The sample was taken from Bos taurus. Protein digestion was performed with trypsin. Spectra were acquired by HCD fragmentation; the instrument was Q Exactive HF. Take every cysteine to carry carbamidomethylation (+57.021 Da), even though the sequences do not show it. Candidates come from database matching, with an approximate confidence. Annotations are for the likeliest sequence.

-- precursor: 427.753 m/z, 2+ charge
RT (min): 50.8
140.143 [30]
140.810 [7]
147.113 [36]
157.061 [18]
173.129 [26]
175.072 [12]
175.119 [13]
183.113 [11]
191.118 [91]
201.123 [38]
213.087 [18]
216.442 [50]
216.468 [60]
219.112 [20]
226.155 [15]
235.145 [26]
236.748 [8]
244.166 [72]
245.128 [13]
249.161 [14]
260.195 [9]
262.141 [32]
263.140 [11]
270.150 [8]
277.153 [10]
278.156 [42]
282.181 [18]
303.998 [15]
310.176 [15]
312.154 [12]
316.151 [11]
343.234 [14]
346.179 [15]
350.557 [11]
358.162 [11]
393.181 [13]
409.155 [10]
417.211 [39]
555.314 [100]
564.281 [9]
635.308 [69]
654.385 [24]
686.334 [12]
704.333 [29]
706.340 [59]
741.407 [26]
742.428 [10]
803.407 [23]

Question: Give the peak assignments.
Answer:
* 147.113 = y1
* 173.129 = a2
* 183.113 = b2-H2O
* 201.123 = b2
* 226.155 = y2-H2O
* 244.166 = y2
* 282.181 = b3-H2O
* 312.154 = VPD internal
* 343.234 = y3
* 555.314 = y5
* 654.385 = y6
* 741.407 = y7

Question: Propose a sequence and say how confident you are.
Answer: {"LSVPDVPK": "99%"}

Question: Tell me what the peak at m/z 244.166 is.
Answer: That's y2 at m/z 244.166, in other words the last 2 residues (PK), charge 1+.

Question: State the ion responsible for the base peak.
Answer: The peak at m/z 555.314 is y5: the last 5 residues (PDVPK), charge 1+.

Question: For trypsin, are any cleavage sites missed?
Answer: Zero missed sites.